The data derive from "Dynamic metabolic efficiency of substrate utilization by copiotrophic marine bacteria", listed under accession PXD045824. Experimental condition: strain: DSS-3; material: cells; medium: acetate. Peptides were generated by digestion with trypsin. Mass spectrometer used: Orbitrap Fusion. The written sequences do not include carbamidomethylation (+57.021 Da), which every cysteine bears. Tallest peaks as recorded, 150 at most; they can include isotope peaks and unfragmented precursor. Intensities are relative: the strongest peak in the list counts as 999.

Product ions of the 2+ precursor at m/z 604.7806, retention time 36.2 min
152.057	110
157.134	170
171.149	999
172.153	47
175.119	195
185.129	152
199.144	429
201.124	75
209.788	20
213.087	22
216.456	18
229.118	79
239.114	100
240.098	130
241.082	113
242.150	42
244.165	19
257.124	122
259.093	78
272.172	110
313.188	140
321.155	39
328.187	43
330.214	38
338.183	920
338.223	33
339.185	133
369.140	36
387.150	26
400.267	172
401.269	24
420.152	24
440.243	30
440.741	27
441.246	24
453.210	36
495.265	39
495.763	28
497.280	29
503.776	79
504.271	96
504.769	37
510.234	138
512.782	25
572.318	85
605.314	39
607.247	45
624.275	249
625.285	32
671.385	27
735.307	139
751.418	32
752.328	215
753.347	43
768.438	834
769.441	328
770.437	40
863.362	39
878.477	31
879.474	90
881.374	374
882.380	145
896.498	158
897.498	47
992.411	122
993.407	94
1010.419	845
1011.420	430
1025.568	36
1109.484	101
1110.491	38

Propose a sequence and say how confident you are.
VVEEQNGDYR (0.99)

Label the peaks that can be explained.
ion	m/z
a_2+	171.149
a_2+ isotope	172.153
y_1+	175.119
b_2+	199.144
int VE-CO	201.124
int VE	229.118
int EE-H2O	241.082
int EE	259.093
y_2-NH3+	321.155
b_3+	328.187
y_2+	338.183
y_2+ isotope	339.185
int EEQ-H2O	369.140
int EEQ	387.150
y_3+	453.210
y_4+	510.234
y_5-NH3+	607.247
y_5+	624.275
y_6-NH3+	735.307
y_6+	752.328
y_7-H2O+	863.362
y_7+	881.374
y_7+ isotope	882.380
y_8-H2O+	992.411
y_8-H2O+ isotope	993.407
y_8+	1010.419
y_8+ isotope	1011.420
y_9+	1109.484
y_9+ isotope	1110.491
Likely also present: ALQQPVGDKPR (2+), giving b_2+ 185.129, y_2+ 272.172, b_3+ 313.188, y_3+ 400.267, b_4+ 441.246, y_5+ 572.318, y_6+ 671.385, y_7+ 768.438, y_8+ 896.498